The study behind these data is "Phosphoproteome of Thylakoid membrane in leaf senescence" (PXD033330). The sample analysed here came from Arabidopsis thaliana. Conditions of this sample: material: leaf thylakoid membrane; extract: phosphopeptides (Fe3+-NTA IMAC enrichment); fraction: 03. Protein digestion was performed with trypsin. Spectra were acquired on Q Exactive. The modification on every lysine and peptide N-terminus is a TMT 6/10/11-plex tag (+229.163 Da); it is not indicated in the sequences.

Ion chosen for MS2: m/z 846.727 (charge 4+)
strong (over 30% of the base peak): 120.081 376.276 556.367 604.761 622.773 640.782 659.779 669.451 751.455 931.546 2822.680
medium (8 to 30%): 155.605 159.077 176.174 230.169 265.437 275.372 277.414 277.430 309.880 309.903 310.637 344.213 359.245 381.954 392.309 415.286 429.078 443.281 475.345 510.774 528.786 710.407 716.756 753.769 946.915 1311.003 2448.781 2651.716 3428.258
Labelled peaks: [(376.276, "y(1)+"), (475.345, "y(2)+"), (751.455, "y(4)+"), (344.213, "b(1)+"), (443.281, "b(2)+"), (556.367, "b(3)+"), (669.451, "b(4)+"), (931.546, "b(6)+"), (415.286, "a(2)+"), (120.081, "imm F"), (230.169, "whole tag")]
Suggested sequence: NVLIFDLGGGTFDVSLLTIEEGIFEVK [probable, 90%]
Explained intensity: 41% | Bond coverage: 8 of 26 | Order not fixed by the main ion series: F5-D6, L7-I23, F24-E25